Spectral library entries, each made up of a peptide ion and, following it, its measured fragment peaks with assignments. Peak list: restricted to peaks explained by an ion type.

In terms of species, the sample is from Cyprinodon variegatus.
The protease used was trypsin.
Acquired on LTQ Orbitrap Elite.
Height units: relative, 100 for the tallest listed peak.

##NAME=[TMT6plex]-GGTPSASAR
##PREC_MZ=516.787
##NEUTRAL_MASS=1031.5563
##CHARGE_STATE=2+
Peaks
1032.564;100 [parent]
175.119;49 [y1]
230.170;41 [tag ion]
629.344;20 [b5]
588.310;18 [y6]
158.092;17 [y1-NH3]
700.385;15 [b6]
611.334;13 [b5-H2O]
571.283;13 [y6-NH3]
417.266;12 [a3]
672.387;11 [a6]
601.351;9 [a5]
229.130;8 [y2-NH3]
787.416;7 [b7]
Confidence: firm, 99%

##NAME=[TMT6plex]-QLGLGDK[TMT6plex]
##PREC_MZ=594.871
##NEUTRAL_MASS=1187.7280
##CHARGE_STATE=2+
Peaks
230.170;100 [tag ion]
1188.737;53 [parent]
358.229;40 [b1]
376.275;38 [y1]
330.234;23 [a1]
718.429;23 [y5]
528.334;16 [b3]
813.463;15 [b6]
548.325;14 [y3]
471.312;13 [b2]
831.519;13 [y6]
661.408;7 [y4]
443.317;5 [a2]
613.423;5 [a4]
641.416;4 [b4]
491.302;4 [y2]
Confidence: firm, 99%

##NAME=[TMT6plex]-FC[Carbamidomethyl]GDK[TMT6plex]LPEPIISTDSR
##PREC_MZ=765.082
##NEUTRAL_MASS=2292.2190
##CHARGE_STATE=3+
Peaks
230.170;100 [tag ion]
262.151;76 [y2]
1405.751;39 [b8]
1114.578;38 [y10]
888.476;37 [y8]
1066.574;32 [b5]
1179.661;29 [b6]
1151.664;29 [a6]
709.318;26 [b4]
1377.758;17 [a8]
175.119;15 [y1]
1502.806;13 [b9]
1615.884;10 [b10]
349.243;10 [a1]
377.240;8 [b1]
Confidence: firm, 99%